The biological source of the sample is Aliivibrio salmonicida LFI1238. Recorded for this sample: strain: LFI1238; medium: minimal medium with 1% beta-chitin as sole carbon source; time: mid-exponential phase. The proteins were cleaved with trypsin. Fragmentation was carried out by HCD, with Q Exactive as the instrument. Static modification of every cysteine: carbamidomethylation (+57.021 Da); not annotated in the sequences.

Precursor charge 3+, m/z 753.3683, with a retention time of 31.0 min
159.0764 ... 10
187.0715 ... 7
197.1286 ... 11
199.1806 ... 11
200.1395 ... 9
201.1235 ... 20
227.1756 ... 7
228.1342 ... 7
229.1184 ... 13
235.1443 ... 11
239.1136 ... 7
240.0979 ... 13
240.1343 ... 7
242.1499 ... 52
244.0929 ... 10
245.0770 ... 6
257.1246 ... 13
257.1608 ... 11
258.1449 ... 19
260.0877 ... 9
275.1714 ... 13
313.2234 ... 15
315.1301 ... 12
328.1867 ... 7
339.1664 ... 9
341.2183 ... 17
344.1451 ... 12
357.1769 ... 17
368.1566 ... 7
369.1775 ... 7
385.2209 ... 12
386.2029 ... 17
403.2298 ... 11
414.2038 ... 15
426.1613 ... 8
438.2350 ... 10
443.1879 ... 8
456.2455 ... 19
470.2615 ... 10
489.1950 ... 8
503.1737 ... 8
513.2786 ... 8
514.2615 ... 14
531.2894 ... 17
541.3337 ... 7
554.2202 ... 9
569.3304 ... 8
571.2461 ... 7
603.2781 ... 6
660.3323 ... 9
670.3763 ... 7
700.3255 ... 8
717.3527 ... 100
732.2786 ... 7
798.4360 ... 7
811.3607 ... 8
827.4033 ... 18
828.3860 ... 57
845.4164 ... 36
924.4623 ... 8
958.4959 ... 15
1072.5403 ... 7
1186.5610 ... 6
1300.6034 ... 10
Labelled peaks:
y2	275.1714
y3	403.2298
y4	531.2894
y5	660.3323
y6	717.3527
y7	845.4164
y8	958.4959
y9	1072.5403
b3	242.1499
b4	341.2183
b5	456.2455
b6	569.3304
b7	670.3763
b9	798.4360
b13	1186.5610
b14	1300.6034
y2-H2O	257.1608
y2-NH3	258.1449
y3-H2O	385.2209
y3-NH3	386.2029
y4-H2O	513.2786
y4-NH3	514.2615
y6-NH3	700.3255
y7-H2O	827.4033
y7-NH3	828.3860
y7-H2O++	414.2038
b5-H2O	438.2350
a4	313.2234
a6	541.3337
TG internal	159.0764
GE internal	187.0715
NI-CO internal	200.1395
DI-CO internal	201.1235
NI internal	228.1342
DI internal	229.1184
EN internal	244.0929
DE internal	245.0770
QQ internal	257.1246
SGD internal	260.0877
QGE internal	315.1301
LVD internal	328.1867
ENI-H2O internal	339.1664
ENI internal	357.1769
QGEQ internal	443.1879
Candidate: AGLVDITGASGDENIQGEQQQK
Estimated confidence: firm
Modifications: none; Backbone bonds with an ion: 14 of 21; Protein's organism: Aliivibrio salmonicida; Residues the ladder does not order: A1-L3, G8-A9, S10-E13, Q21-K22